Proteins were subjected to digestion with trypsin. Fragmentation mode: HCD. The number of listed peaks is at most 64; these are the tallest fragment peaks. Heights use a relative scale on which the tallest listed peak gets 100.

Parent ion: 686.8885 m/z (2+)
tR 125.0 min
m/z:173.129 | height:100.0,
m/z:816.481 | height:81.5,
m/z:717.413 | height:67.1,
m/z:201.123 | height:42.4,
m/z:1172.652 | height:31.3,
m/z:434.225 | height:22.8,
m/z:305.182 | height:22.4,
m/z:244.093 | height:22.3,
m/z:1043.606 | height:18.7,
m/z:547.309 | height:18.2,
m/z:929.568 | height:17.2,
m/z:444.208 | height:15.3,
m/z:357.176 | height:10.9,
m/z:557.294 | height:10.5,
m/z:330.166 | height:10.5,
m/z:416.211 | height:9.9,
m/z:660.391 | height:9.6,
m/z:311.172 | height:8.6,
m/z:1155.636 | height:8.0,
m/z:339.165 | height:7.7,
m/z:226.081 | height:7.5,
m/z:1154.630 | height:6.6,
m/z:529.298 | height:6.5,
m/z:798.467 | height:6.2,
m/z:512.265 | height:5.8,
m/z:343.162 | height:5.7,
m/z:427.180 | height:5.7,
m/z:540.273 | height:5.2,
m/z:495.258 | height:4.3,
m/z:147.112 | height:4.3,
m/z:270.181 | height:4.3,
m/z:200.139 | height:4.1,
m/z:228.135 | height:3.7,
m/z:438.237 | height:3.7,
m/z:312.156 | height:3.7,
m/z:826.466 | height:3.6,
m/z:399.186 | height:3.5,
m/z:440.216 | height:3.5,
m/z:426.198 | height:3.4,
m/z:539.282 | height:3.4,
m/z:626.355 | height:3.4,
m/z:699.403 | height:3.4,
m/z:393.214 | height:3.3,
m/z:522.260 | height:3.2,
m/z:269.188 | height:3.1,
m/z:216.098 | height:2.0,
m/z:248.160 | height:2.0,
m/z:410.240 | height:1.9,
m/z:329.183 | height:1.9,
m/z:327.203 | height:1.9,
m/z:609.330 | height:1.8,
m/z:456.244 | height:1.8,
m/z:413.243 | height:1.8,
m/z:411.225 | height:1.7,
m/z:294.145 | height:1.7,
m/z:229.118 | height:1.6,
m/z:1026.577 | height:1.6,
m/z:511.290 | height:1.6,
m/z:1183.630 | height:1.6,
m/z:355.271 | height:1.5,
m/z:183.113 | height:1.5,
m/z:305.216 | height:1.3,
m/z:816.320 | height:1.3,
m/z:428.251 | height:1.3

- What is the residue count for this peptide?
  Its length is 13 residues.

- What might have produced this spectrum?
  1. TVENIVGLIEGTK (99%)

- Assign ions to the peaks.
  y1 +K at 147.112; y2 +T at 248.160; y3 +G at 305.182; y4 +E at 434.225; y5 +I at 547.309; y6 +L at 660.391; y7 +G at 717.413; y8 +V at 816.481; y9 +I at 929.568; y10 +N at 1043.606; y11 +E at 1172.652; b2 +TV at 201.123; b3 +E at 330.166; b4 +N at 444.208; b5 +I at 557.294; b8 +VGL at 826.466; y4-H2O at 416.211; y5-H2O at 529.298; y7-H2O at 699.403; y8-H2O at 798.467; y10-NH3 at 1026.577; b2-H2O at 183.113; b3-H2O at 312.156; b4-H2O at 426.198; b4-NH3 at 427.180; b5-H2O at 539.282; a2 at 173.129; internal NI-CO at 200.139; internal EN-CO at 216.098; internal EN-H2O at 226.081; internal NI at 228.135; internal VE at 229.118; internal EN at 244.093; internal IVG at 270.181; internal NIV at 327.203; internal ENI-H2O at 339.165; internal VEN at 343.162; internal ENI at 357.176; internal VENI at 456.244

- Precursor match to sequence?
  The theoretical value, m/z 686.8877, yields a relative error of +1.1 ppm.

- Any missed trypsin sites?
  No missed sites.

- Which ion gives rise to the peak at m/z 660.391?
  Identity of m/z 660.391: y6 - the last 6 residues (LIEGTK), charge 1+.

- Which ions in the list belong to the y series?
  y1, y2, y3, y4, y5, y6, y7, y8, y9, y10 and y11.